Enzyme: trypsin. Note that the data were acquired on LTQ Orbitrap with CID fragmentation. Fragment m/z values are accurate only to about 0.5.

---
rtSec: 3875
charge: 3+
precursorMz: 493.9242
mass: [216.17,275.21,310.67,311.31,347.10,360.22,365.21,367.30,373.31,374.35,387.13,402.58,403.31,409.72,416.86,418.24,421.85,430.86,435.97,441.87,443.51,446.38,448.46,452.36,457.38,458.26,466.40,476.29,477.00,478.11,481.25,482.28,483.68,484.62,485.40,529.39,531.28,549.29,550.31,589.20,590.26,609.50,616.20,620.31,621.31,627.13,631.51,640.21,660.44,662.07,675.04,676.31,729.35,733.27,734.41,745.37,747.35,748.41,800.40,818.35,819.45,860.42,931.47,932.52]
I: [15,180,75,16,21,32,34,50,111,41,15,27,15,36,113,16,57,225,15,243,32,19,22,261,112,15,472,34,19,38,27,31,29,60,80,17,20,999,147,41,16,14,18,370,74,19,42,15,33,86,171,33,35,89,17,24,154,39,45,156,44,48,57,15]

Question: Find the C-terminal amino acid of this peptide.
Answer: That is lysine (K).

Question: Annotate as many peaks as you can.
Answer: 365.21 (y3 +SMK) | 452.36 (y4 +S) | 549.29 (y5 +P) | 275.21 (y5++) | 620.31 (y6 +A) | 310.67 (y6++) | 733.27 (y7 +L) | 367.30 (y7++) | 631.51 (y12++) | 675.04 (y13++ +S) | 476.29 (b4) | 589.20 (b5 +I) | 676.31 (b6 +S) | 747.35 (b7 +A) | 860.42 (b8 +L) | 430.86 (b8++) | 931.47 (b9 +A) | 466.40 (b9++) | 531.28 (y5-H2O) | 729.35 (b7-H2O) | 457.38 (b9-H2O++) | 550.31 (y5 M+1) | 590.26 (b5 M+1) | 621.31 (y6 M+1) | 734.41 (y7 M+1) | 748.41 (b7 M+1) | 932.52 (b9 M+1)

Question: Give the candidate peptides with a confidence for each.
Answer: MSKEISALAPSSMK
ID confidence: 99%